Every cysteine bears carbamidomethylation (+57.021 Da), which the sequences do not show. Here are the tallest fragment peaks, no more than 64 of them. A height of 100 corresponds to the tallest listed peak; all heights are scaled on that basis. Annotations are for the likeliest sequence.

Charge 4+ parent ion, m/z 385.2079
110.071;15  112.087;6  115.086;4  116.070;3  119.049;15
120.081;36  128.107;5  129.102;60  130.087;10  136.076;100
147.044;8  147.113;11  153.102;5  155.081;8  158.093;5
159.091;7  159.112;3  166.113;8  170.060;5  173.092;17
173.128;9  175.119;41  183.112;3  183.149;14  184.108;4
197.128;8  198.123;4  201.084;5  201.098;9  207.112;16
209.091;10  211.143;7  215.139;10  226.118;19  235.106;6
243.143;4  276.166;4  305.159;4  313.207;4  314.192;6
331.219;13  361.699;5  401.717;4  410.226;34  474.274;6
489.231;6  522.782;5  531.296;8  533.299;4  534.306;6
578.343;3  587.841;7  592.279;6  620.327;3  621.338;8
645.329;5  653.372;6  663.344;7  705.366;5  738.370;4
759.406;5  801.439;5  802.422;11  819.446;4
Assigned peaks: y1+ (175.119), y2+ (331.219), y2++ (166.113), y4++ (305.159), y5++ (361.699), y6+ (819.446), y6++ (410.226), y7++ (474.274), y8++ (531.296), y9++ (587.841), b2+ (235.106), y1-NH3+ (158.093), y2-H2O+ (313.207), y2-NH3+ (314.192), y4-NH3+ (592.279), y5-NH3+ (705.366), y6-H2O+ (801.439), y6-NH3+ (802.422), y6-NH3++ (401.717), y8-NH3++ (522.782), a2+ (207.112), internal PL-CO (183.149), internal PL (211.143), internal NK (243.143), internal PLYD (489.231), imm R-NH3 (112.087), imm Y (136.076)
What it could be:
#1 YAELNKPLYDRR, 0.99
Monoisotopic mass: 1536.8049 Da; Precursor mass error: -1.5 ppm; Intensity explained: 49%; Measured neutral mass: 1536.802 Da

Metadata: Conditions of this sample: run type: standard. Fragmentation was done with HCD. The sample consists of synthetic peptides.